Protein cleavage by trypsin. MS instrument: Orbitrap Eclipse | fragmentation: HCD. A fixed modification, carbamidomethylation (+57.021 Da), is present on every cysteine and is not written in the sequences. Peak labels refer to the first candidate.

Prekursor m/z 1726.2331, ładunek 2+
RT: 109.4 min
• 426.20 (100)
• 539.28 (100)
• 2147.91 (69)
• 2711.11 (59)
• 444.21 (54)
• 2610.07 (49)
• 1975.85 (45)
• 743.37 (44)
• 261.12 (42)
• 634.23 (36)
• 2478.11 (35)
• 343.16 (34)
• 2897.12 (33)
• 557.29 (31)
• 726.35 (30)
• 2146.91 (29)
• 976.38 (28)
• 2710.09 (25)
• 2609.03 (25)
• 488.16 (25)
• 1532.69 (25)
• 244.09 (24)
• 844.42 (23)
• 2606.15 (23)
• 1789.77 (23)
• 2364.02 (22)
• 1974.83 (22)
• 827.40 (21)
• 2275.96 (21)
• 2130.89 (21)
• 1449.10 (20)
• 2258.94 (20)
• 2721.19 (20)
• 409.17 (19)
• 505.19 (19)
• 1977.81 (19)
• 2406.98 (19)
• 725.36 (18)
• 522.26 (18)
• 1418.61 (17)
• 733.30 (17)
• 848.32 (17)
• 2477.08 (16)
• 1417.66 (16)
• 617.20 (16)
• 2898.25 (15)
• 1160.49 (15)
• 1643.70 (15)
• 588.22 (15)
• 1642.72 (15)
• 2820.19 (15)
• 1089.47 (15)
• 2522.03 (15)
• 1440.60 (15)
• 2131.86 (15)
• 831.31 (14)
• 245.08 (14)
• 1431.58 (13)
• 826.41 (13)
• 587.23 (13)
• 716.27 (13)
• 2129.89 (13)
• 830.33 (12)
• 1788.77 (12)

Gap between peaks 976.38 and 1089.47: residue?
The separation is 113.09, consistent with leucine or isoleucine (L/I) at residue mass 113.08.

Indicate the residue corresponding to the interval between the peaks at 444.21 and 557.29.
Here the gap is 113.08, a match for leucine or isoleucine (L/I) with its residue mass of 113.08.

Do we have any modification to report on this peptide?
Nope.

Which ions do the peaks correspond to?
261.12 = y2+ +NQ | 505.19 = y4+ +DE | 634.23 = y5+ +E | 733.30 = y6+ +V | 848.32 = y7+ +D | 976.38 = y8+ +Q | 1089.47 = y9+ +L | 1160.49 = y10+ +A | 1417.66 = y12+ +KE | 1788.77 = y15+ +EQN | 1974.83 = y17+ +GE | 2146.91 = y19+ +GD | 343.16 = b3+ +DNL | 444.21 = b4+ +T | 557.29 = b5+ +L | 743.37 = b6+ +W | 844.42 = b7+ +T | 244.09 = y2-NH3+ | 488.16 = y4-NH3+ | 617.20 = y5-NH3+ | 716.27 = y6-NH3+ | 830.33 = y7-H2O+ | 831.31 = y7-NH3+ | 1642.72 = y14-NH3+ | 2129.89 = y19-NH3+ | 426.20 = b4-H2O+ | 539.28 = b5-H2O+ | 725.36 = b6-H2O+ | 726.35 = b6-NH3+ | 826.41 = b7-H2O+ | 827.40 = b7-NH3+ | 245.08 = internal-ED | 1789.77 = y15+ isotope | 2130.89 = y19-NH3+ isotope | 2147.91 = y19+ isotope

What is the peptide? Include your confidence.
DNLTLWTSDMQGDGEEQNKEALQDVEDENQ
Conf.: 0.99
Other possibilities: n/a

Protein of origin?
14-3-3 protein epsilon (LOC100753603, A0A8C2LRM9), residues 226 to 255.

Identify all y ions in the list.
y2, y4, y5, y6, y7, y8, y9, y10, y12, y15, y17 and y19.

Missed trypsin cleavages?
The chain stayed uncut after K19, which makes 1.